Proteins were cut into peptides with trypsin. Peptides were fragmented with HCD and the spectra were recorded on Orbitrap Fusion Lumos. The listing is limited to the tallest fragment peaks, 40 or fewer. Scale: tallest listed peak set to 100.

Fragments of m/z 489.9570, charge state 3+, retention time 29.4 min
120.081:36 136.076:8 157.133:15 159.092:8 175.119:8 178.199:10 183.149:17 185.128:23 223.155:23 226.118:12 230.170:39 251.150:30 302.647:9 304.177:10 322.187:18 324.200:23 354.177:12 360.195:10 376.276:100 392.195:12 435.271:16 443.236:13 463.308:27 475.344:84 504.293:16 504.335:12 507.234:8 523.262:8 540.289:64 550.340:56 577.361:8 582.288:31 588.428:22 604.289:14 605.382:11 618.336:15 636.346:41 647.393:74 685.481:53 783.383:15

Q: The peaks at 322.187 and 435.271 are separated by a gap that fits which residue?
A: The match is leucine or isoleucine (L/I): gap 113.084, residue mass 113.084.

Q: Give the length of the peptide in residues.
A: Peptide length = 11 residues.

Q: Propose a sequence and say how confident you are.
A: HLAISNM[+15.9949]PLVK[+229.1629], probability 0.99

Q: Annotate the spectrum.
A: 157.133 = int. LA-CO, 185.128 = int. LA, 223.155 = a2, 230.170 = intact tag, 251.150 = b2, 304.177 = b3-H2O, 322.187 = b3, 376.276 = y1, 392.195 = b7^2+, 435.271 = b4, 475.344 = y2, 504.293 = b5-H2O, 588.428 = y3, 618.336 = b6-H2O, 636.346 = b6, 685.481 = y4, 783.383 = b7

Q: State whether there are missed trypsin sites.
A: Zero missed sites.

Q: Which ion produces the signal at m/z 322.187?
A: m/z 322.187, ion b3, the first 3 residues (HLA), charge 1+.